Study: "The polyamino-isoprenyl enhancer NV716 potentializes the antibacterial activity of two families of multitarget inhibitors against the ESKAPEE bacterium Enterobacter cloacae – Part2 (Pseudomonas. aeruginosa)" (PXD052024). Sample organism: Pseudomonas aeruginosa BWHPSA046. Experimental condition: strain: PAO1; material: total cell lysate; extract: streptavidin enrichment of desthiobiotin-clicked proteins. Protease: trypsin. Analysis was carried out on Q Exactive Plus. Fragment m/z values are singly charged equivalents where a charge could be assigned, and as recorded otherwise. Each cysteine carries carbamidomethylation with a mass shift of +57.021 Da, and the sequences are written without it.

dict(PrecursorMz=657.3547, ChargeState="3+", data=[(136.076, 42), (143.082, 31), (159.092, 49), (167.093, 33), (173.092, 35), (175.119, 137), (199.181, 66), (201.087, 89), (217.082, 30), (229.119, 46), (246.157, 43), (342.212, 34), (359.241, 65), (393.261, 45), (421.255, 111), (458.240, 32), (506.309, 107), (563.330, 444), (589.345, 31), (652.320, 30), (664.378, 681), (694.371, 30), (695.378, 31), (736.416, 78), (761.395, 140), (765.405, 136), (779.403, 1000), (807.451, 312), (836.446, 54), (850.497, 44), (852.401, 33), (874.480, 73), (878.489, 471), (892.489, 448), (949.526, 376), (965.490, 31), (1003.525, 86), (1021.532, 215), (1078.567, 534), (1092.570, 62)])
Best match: ILGHPAFAAAELDTGFIAR
Estimated confidence: 99%
Modified residues: none
Mass error: +0.1 ppm
Annotation:
143.082 → int. AA
173.092 → int. AE-CO
175.119 → y1
199.181 → a2
201.087 → int. AE
217.082 → int. DT
229.119 → int. LD
246.157 → y2
342.212 → y3-NH3
359.241 → y3
393.261 → a4
421.255 → b4
458.240 → int. PAFAA
506.309 → y4
563.330 → y5
589.345 → b6
664.378 → y6
736.416 → b7
761.395 → y7-H2O
779.403 → y7
807.451 → b8
850.497 → a9
874.480 → y8-H2O
878.489 → b9
892.489 → y8
949.526 → b10
1003.525 → y9-H2O
1021.532 → y9
1078.567 → b11
1092.570 → y10